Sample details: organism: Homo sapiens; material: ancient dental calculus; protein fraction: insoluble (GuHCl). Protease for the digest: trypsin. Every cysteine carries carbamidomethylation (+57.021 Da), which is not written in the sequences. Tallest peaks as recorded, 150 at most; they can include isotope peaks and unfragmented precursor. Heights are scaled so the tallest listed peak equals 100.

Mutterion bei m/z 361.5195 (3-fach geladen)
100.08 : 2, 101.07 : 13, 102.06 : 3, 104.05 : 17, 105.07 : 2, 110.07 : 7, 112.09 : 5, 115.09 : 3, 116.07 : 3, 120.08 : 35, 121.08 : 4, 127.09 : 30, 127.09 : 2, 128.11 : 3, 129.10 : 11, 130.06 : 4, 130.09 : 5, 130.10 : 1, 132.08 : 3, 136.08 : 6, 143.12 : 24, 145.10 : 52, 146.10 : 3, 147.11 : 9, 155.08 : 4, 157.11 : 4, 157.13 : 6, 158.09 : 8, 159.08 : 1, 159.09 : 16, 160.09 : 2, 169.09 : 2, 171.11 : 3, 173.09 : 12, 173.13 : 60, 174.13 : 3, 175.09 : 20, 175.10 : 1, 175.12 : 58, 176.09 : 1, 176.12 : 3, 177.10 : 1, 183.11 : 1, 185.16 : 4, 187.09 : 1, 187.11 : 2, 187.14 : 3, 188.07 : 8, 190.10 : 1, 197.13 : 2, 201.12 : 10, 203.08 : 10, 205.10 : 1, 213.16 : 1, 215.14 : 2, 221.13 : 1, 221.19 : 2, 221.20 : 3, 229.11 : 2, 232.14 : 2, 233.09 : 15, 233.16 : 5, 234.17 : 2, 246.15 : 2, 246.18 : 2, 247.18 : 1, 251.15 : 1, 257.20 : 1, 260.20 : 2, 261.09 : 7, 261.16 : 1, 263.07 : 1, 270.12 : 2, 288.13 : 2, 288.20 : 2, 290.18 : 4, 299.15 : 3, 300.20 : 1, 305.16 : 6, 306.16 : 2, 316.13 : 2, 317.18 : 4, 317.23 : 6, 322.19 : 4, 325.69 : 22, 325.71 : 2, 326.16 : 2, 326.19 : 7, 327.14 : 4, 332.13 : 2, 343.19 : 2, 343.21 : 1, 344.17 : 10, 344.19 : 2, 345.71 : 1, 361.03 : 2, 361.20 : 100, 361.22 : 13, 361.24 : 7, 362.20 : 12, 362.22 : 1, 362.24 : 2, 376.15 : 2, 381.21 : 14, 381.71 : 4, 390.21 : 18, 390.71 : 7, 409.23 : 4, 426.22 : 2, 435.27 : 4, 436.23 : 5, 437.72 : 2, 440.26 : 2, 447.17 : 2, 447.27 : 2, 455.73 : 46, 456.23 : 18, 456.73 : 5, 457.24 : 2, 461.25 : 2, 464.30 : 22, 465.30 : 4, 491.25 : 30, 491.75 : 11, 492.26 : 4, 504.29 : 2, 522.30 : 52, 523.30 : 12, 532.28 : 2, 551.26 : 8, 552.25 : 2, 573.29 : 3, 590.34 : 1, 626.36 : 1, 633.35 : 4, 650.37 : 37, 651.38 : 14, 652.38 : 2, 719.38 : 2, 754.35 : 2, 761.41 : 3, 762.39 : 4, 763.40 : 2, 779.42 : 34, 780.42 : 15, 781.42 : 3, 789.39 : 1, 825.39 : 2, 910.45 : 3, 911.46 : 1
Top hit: TAMEWFK(+14.02)R (confidence 90%)
Modifications: methylation on K7
Explained intensity: 53%
Measured neutral mass: 1081.537 Da
Order taken from the database: none
Peak assignments: 175.12 is y1; 317.23 is y2; 464.30 is y3; 650.37 is y4; 325.69 is y4^2+; 779.42 is y5; 390.21 is y5^2+; 910.45 is y6; 455.73 is y6^2+; 491.25 is y7^2+; 173.09 is b2; 157.11 is y1-H2O; 158.09 is y1-NH3; 300.20 is y2-NH3; 447.27 is y3-NH3; 633.35 is y4-NH3; 317.18 is y4-NH3^2+; 761.41 is y5-H2O; 762.39 is y5-NH3; 381.21 is y5-H2O^2+; 155.08 is b2-H2O; 145.10 is a2; 175.09 is internal-AM-CO; 203.08 is internal-AM; 233.09 is internal-ME-CO; 261.09 is internal-ME; 288.13 is internal-EW-CO; 290.18 is internal-FK(+14.02); 316.13 is internal-EW; 332.13 is internal-AME; 447.17 is internal-MEW; 102.06 is Imm-E; 104.05 is Imm-M; 112.09 is Imm-R-NH3; 120.08 is Imm-F; 159.09 is Imm-W; 121.08 is Imm-F M+1; 146.10 is a2 M+1; 160.09 is Imm-W M+1; 176.09 is internal-AM-CO M+1; 176.12 is y1 M+1; 326.19 is y4^2+ M+1; 381.71 is y5-H2O^2+ M+1; 390.71 is y5^2+ M+1; 456.23 is y6^2+ M+1; 456.73 is y6^2+ M+2; 457.24 is y6^2+ M+3; 465.30 is y3 M+1; 491.75 is y7^2+ M+1; 492.26 is y7^2+ M+2; 651.38 is y4 M+1; 652.38 is y4 M+2; 763.40 is y5-NH3 M+1; 780.42 is y5 M+1; 781.42 is y5 M+2; 911.46 is y6 M+1